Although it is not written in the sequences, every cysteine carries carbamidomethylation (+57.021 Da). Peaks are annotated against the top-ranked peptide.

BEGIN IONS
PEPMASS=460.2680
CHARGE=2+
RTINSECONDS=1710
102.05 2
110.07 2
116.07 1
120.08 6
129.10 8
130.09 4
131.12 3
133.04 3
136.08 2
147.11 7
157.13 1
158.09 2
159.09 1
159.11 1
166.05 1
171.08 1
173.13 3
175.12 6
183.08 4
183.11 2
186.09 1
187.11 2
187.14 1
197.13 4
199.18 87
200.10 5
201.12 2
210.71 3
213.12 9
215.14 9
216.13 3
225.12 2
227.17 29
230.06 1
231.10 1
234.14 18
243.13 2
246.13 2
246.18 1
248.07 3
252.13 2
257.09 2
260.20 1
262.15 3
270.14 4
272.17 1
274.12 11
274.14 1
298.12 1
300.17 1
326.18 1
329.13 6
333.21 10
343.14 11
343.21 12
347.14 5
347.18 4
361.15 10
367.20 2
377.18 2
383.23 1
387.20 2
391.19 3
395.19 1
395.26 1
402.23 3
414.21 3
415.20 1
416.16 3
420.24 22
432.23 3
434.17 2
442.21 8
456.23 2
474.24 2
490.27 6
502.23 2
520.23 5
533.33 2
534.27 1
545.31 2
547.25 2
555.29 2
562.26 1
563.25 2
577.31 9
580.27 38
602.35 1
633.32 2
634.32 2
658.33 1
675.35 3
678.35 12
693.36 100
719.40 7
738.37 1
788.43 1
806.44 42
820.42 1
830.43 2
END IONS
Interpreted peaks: y_1 +K 147.11, y_2 +S 234.14, y_3 +V 333.21, y_4 +S 420.24, y_5 +C 580.27, y_6 +L 693.36, y_6²⁺ 347.18, y_7 +L 806.44, b_2 +IL 227.17, y_1-H2O 129.10, y_1-NH3 130.09, y_2-H2O 216.13, y_4-H2O 402.23, y_5-H2O 562.26, y_5-NH3 563.25, y_6-H2O 675.35, y_7-H2O 788.43, a_2 199.18, internal SV-CO 159.11, internal SV 187.11, internal CS-H2O 230.06, internal LC-CO 246.13, internal CS 248.07, internal LC 274.12, internal SVS 274.14, internal CSV-H2O 329.13, internal LCS-H2O 343.14, internal CSV 347.14, internal LCS 361.15, internal LLC 387.20, internal CSVS 434.17, internal LLCS 474.24, Imm-C(cam) 133.04
Call: ILLCSVSK
Reliability: 99%
Modified residues: only the fixed ones
Molecular formula: C40H74N10O12S
Calculated mass: 918.5208 Da
Matched intensity: 69%
Cleavages seen: 7 of 7
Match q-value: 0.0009
Protein: Lethal(2) giant larvae protein homolog 1-like isoform X1 (LOC116296285, A0A6P8I5D4)
Precursor neutral mass: 918.521 Da
Order not fixed by the main ion series: none

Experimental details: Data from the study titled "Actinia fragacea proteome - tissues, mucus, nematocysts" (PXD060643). This one is from Actinia fragacea. Recorded for this sample: extract: SDT buffer protein extract, trypsin digest. Proteolysis was carried out with trypsin. For these measurements the instrument was Q Exactive HF.